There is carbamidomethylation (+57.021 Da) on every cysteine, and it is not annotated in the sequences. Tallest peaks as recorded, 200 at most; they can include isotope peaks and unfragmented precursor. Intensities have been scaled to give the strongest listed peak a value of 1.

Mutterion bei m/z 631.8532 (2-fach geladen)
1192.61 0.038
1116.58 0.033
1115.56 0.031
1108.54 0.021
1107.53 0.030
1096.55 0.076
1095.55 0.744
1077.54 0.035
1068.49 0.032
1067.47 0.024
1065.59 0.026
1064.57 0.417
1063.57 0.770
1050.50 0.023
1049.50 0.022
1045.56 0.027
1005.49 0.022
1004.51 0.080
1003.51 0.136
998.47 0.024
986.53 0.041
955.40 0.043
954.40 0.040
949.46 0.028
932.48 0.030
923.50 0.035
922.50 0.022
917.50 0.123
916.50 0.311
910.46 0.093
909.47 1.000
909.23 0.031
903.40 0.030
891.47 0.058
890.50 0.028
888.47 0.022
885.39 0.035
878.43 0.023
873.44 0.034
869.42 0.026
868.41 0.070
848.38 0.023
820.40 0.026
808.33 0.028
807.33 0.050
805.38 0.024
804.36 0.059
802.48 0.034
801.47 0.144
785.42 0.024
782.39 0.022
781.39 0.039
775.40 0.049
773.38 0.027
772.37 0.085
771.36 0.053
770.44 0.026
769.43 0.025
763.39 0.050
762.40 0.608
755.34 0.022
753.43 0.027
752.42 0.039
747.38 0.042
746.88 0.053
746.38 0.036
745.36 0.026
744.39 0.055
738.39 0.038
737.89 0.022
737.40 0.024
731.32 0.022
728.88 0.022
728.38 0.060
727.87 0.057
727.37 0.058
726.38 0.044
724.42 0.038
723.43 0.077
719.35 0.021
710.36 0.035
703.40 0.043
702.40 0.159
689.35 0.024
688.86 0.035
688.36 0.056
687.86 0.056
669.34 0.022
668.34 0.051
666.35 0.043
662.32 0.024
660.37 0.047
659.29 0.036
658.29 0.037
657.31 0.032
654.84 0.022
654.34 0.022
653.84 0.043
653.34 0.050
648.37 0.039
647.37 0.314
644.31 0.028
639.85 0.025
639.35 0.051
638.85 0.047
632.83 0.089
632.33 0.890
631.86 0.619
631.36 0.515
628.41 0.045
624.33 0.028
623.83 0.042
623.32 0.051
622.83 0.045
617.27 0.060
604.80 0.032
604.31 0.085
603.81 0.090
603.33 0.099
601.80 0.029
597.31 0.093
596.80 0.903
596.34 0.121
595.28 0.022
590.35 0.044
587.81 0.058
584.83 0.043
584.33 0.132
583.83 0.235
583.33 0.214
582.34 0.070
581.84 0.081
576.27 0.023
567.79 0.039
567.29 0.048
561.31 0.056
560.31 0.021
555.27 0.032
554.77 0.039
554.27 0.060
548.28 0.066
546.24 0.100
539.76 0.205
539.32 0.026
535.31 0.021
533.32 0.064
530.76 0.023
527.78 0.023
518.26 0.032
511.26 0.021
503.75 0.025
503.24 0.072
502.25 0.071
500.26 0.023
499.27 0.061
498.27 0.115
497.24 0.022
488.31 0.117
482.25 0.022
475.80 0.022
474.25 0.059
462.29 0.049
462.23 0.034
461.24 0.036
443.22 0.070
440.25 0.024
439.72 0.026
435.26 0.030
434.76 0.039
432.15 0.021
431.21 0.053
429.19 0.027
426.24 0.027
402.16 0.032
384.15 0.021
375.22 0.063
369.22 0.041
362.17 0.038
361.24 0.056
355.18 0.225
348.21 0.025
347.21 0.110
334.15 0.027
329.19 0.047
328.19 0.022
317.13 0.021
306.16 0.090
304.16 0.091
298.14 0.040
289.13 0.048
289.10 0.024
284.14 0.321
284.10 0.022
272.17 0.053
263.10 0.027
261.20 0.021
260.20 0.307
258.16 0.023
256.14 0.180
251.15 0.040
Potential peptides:
1. AKFDVVDLDLK, 99%
Molecular formula: C58H95N13O18; Error: +0.0 ppm; Cleavages seen: 10 of 10; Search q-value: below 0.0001; Species: Myxococcus xanthus
Labelled peaks: y2 260.20, y2 M+1 261.20, internal VDL 328.19, b3-H2O 329.19, b3 347.21, b3 M+1 348.21, internal FDV 362.17, y3 375.22, internal FDVV 461.24, y4 488.31, b5 561.31, y10++ 596.34, y5 603.33, b6 660.37, y6 702.40, y6 M+1 703.40, b7 775.40, y7 801.47, y7 M+1 802.48, y8 916.50, y8 M+1 917.50, b9 1003.51, b9 M+1 1004.51, y9-H2O 1045.56, y9 1063.57, y9 M+1 1064.57, b10 1116.58
Looks chimeric with: APWFDGGATLTK, 2+, precursor 632.32. Ions: b3 355.18, y3 361.24, y4 462.29, b4 502.25, b5 617.27, y7 647.37, b7 731.32, y8 762.40, b9 903.40, y9 909.47, y10 1095.55

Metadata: Organism of origin: Myxococcus xanthus DK 1622. Experimental condition: strain: DK1622 background; material: cells. The sample was digested using trypsin. Acquisition details: instrument Orbitrap Exploris 480, fragmentation HCD.